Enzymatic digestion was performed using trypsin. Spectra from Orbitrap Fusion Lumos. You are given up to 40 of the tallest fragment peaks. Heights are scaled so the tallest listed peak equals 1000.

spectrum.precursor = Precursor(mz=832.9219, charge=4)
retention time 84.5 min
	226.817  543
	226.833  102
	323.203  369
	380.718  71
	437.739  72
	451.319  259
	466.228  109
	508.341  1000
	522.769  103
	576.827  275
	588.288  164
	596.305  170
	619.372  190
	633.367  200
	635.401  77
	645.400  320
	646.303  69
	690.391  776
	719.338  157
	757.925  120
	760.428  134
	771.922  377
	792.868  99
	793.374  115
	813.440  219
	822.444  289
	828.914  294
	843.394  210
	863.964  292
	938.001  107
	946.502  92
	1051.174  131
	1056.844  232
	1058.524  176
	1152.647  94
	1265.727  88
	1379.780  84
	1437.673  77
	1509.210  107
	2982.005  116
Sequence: [TMTpro]-FRPYVGAGINYTTFFDN[Ammonia-loss]GFNDHGK[TMTpro]
Probability: 60%
Alternative assignments: [TMTpro]-FRPYVGAGINYTTFFDNGFN[Ammonia-loss]DHGK[TMTpro] 10%; something else 30%
The peaks do not settle the modification site.
Peak assignments (top candidate):
323.203 → y3++
380.718 → y4++
437.739 → y5++
451.319 → y1
508.341 → y2
576.827 → b8++
588.288 → y8++
633.367 → b9++
645.400 → y3
690.391 → b10++
719.338 → y10++
760.428 → y4
771.922 → b11++
792.868 → y11++
793.374 → y11++ iso1
813.440 → b12-H2O++
822.444 → b12++
843.394 → y12++
863.964 → b13-H2O++
938.001 → b14-NH3++
946.502 → b14++
1152.647 → b8
1265.727 → b9
1379.780 → b10
1437.673 → y10